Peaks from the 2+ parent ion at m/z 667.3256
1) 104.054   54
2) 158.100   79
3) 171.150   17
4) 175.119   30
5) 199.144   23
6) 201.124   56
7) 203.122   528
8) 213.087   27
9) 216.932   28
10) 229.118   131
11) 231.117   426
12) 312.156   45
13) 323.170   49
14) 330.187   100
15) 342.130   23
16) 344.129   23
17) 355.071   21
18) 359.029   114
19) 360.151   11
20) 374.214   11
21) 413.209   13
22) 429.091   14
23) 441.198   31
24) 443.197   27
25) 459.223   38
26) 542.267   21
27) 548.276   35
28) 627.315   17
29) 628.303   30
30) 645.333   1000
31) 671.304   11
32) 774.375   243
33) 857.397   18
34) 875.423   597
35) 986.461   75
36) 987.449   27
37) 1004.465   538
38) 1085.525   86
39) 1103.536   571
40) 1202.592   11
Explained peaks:
Imm-M 104.054
internal VV-28 171.150
y1 175.119
internal VV 199.144
internal VE-28 201.124
a2 203.122
internal VE 229.118
b2 231.117
y6(2+) 323.170
b3 330.187
y3 374.214
b4 459.223
b5-18 542.267
y5 548.276
y6-17 628.303
y6 645.333
b6-18 671.304
y7 774.375
y8 875.423
y9-18 986.461
y9 1004.465
y10-18 1085.525
y10 1103.536
Peptide: MVVETEPSSAQR, 99%
Modified residues: none
Theoretical neutral mass: 1332.6344 Da
Share of listed intensity explained: 90%
Bond coverage: 8 of 11
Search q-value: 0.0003
Protein's organism: Homo sapiens
Measured neutral mass: 1332.637 Da
Order taken from the database: M1-V2, A10-Q11

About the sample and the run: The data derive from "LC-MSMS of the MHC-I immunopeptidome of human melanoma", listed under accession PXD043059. Material from Homo sapiens was analysed. The sample: extract: MHC class I immunoprecipitated peptides. The peptides under study were measured in the absence of a protease digestion step. MS/MS acquired on orbitrap.